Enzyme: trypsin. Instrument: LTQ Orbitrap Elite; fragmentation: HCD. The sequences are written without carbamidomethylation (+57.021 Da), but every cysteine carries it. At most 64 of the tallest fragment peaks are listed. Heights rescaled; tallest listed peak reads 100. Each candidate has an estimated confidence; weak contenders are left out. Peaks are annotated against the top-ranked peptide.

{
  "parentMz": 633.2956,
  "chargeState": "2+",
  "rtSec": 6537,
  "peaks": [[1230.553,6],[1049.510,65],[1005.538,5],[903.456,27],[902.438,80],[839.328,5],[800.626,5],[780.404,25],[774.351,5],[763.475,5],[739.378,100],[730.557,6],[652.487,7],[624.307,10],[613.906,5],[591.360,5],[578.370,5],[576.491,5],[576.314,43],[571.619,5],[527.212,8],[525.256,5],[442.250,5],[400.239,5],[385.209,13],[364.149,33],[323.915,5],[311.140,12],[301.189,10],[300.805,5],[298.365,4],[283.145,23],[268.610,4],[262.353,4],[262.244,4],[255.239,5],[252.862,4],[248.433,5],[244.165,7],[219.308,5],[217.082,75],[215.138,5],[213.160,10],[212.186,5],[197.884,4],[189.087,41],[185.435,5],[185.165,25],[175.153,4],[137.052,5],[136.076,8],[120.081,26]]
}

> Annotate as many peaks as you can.
244.165 = y2; 301.189 = y3; 576.314 = y6; 739.378 = y7; 902.438 = y8; 1049.510 = y9; 525.256 = y9^2; 217.082 = b2; 364.149 = b3; 527.212 = b4; 189.087 = a2; 283.145 = internal FY-CO; 311.140 = internal FY; 120.081 = F immonium; 136.076 = Y immonium

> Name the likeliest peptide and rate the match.
SEFYYGFAGPK (0.99)

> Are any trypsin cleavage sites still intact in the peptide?
Missed cleavages: none.